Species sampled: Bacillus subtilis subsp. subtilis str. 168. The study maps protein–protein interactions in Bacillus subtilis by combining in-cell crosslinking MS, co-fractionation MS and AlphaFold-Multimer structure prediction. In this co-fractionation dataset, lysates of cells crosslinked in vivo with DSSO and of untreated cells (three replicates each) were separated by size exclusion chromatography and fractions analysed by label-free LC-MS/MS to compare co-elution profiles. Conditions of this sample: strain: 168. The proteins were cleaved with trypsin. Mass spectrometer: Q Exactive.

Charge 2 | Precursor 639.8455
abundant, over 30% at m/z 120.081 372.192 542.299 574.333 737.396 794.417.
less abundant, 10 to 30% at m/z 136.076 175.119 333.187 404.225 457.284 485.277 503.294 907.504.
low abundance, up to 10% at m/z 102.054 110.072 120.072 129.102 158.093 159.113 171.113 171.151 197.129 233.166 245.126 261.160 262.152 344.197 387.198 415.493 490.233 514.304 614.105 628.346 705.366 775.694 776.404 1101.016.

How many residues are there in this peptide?
12 residues.

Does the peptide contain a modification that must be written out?
Affirmative: cyclisation to pyroglutamate on the N-terminus.

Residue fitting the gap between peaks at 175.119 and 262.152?
A difference of 87.033 is observed; it matches serine (S), residue mass 87.032.

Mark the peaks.
Imm-F: 120.08
Imm-Y: 136.08
y1-NH3: 158.09
int(LG): 171.11
y1: 175.12
a2: 197.13
int(LF-CO): 233.17
y2-NH3: 245.13
int(LF): 261.16
y2: 262.15
y3: 333.19
a3: 344.20
b3: 372.19
y4-NH3: 387.20
y4: 404.23
a4: 457.28
b4: 485.28
y5: 503.29
a5: 514.30
b5: 542.30
y6: 574.33
b6: 705.37
y7: 737.40
b7: 776.40
y8: 794.42
y9: 907.50

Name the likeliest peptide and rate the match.
[Gln->pyro-Glu]-QLFLGYAVAASR
Probability correct: 99%
Could also be: n/a

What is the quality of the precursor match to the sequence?
The expected m/z is 639.8457, making the error -0.3 ppm.

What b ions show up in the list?
b3, b4, b5, b6 and b7.